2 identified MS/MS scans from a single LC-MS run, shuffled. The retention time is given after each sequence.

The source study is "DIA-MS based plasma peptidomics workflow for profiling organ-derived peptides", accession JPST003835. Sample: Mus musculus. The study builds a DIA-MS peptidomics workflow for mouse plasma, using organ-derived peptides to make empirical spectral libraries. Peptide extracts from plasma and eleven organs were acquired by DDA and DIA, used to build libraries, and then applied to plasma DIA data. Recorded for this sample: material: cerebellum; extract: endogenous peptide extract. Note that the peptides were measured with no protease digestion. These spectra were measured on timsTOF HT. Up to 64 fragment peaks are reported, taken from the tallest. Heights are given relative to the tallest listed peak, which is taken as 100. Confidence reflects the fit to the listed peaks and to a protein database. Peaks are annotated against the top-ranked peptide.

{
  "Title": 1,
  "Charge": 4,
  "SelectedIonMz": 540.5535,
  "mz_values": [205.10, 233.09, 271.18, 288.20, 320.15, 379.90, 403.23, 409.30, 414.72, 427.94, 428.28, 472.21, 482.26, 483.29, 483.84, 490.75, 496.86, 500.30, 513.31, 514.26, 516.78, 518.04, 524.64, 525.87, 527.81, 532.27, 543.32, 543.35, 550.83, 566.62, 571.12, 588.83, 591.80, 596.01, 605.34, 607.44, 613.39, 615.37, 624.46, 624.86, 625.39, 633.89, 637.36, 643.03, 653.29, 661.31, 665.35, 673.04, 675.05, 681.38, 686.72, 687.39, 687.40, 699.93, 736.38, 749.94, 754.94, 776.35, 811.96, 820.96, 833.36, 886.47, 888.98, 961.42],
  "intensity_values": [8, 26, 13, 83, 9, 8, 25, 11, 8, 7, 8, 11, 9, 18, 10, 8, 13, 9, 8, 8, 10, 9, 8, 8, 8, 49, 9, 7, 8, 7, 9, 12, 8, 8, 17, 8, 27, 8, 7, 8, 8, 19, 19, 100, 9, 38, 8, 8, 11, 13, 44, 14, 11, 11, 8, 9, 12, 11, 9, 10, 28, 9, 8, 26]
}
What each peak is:
- 288.20: y(2) +LR
- 403.23: y(3) +D
- 532.27: y(4) +E
- 661.31: y(5) +E
- 776.35: y(6) +D
- 833.36: y(7) +G
- 961.42: y(8) +Q
- 605.34: y(15)^3
- 643.03: y(16)^3 +L
- 686.72: y(17)^3 +M
- 233.09: b(2) +TM
- 615.37: b(5) +LLR
- 543.35: b(9)^2
- 749.94: b(13)^2
- 500.30: b(13)^3
- 543.32: b(14)^3 +E
- 271.18: y(2)-NH3
- 514.26: y(4)-H2O
- 472.21: y(8)-H2O^2
- 205.10: a(2)
Sequences that fit:
1. TMLLRIKKTIQGDEEDLR [firm]
Retention time: 23.6 min

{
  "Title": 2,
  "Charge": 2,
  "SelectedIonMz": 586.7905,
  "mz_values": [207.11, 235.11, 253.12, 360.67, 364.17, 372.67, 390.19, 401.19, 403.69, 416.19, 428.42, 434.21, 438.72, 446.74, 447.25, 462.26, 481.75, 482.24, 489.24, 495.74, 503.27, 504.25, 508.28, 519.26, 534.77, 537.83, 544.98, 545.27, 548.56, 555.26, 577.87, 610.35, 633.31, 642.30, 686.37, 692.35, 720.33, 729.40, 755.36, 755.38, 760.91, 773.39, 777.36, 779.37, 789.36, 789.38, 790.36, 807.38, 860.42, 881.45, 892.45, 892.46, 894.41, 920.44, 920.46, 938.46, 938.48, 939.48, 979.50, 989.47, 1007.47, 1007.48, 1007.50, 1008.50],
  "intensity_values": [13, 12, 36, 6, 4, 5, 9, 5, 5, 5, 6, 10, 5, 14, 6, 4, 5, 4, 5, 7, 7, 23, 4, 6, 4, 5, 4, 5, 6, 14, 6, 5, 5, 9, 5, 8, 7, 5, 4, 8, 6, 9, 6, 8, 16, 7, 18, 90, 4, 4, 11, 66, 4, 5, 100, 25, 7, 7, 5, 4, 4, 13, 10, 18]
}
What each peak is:
- 253.12: y(2) +SF
- 881.45: y(8)
- 938.46: y(9) +G
- 235.11: b(2) +SF
- 519.26: b(5) +GAR
- 633.31: b(6) +N
- 720.33: b(7) +S
- 360.67: b(7)^2
- 807.38: b(8) +S
- 920.46: b(9) +I
- 1007.48: b(10) +S
- 504.25: b(10)^2
- 789.36: b(8)-H2O
- 989.47: b(10)-H2O
- 495.74: b(10)-NH3^2
- 207.11: a(2)
- 779.37: a(8)
- 892.46: a(9)
Sequences that fit:
1. SFGARNSSISF [firm]
Retention time: 23.9 min